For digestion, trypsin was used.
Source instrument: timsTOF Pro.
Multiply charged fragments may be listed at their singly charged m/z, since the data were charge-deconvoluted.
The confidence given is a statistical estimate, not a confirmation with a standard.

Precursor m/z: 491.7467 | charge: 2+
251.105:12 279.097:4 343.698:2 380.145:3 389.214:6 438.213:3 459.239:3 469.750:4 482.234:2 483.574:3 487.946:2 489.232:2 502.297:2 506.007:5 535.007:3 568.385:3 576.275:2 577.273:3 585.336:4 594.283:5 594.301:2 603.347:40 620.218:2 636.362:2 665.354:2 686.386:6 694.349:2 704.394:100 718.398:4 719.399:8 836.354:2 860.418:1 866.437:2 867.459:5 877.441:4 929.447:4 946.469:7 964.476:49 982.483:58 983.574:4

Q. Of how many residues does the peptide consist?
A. Its length is 7 residues.

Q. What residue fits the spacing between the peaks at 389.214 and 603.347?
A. The residue mass of lysine (K) with hydroxyisobutyrylation is 214.132, which matches the gap of 214.133.

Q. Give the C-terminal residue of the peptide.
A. Arginine (R)

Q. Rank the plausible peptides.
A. DYTK(hib)VDR (prob. 0.90)

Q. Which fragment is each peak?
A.
ion	m/z
y(5)	704.394
prec	982.483
y(4)	603.347
a(2)	251.105
y(3)	389.214
y(5)-H2O	686.386
b(4)	594.283
y(6)	867.459
b(2)	279.097
y(4)-H2O	585.336
b(3)	380.145
y(5)-H2O²⁺	343.698

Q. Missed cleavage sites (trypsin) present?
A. No, none.

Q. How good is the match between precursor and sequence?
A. That is an error of +2.2 ppm, since the calculated m/z is 491.7456.

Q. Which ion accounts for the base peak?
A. m/z: 704.394 | Ion: y(5) | Description: the last 5 residues (TKVDR), charge 1+